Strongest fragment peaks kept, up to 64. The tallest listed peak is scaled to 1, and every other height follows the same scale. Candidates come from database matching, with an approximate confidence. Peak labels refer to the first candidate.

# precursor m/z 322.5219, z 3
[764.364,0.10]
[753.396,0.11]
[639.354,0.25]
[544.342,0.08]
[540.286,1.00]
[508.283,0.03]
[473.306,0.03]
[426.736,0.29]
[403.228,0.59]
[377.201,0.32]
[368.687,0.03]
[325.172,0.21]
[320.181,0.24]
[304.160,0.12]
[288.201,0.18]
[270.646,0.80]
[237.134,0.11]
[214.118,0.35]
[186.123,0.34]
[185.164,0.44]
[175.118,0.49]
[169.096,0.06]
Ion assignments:
m/z 175.118: y1
m/z 185.164: a2
m/z 186.123: int VN-CO
m/z 214.118: int VN
m/z 237.134: int VH
m/z 270.646: y4(2+)
m/z 304.160: y2
m/z 320.181: y5(2+)
m/z 368.687: y6-NH3(2+)
m/z 377.201: y6(2+)
m/z 403.228: y3
m/z 426.736: y7(2+)
m/z 540.286: y4
m/z 639.354: y5
m/z 753.396: y6
Shortlist:
* LVNVHVQ[Deamidated]R | 0.99
PTMs: deamidation on Q7 | Calculated mass: 964.5454 Da | Mass error: -1.6 ppm | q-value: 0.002 | Measured neutral mass: 964.544 Da | Residues whose order the peaks leave open: none

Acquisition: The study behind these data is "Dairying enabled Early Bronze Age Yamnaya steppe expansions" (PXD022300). Proteolytic enzyme: trypsin. Source instrument: Q Exactive HF.